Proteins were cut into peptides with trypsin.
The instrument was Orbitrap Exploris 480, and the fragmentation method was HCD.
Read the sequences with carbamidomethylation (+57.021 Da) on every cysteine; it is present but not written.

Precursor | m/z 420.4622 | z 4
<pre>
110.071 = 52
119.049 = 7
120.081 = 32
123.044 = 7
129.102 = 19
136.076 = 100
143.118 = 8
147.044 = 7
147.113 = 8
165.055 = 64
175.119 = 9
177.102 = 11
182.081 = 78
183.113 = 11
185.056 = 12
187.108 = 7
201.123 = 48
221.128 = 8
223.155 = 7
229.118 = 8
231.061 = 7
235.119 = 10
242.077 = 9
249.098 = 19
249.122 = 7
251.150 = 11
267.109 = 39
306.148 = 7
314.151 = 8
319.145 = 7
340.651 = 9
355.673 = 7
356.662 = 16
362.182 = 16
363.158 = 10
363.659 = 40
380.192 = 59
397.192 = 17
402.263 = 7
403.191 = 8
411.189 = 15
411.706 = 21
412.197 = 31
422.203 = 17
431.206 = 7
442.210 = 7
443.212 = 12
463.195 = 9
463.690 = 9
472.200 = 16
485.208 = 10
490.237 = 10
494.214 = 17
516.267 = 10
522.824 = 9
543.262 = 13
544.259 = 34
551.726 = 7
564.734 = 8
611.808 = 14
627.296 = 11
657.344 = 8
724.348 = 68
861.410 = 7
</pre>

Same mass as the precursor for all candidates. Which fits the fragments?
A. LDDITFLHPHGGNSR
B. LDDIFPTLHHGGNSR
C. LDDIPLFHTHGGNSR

Answer A: LDDITFLHPHGGNSR.

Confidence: very strong
Interpreted peaks: 110.071: imm. H, 120.081: imm. F, 175.119: y1, 201.123: a2, 229.118: b2, 314.151: y6++, 422.203: y8-H2O++, 431.206: y8++, 490.237: y5, 611.808: y11++, 627.296: y6, 724.348: y7, 861.410: y8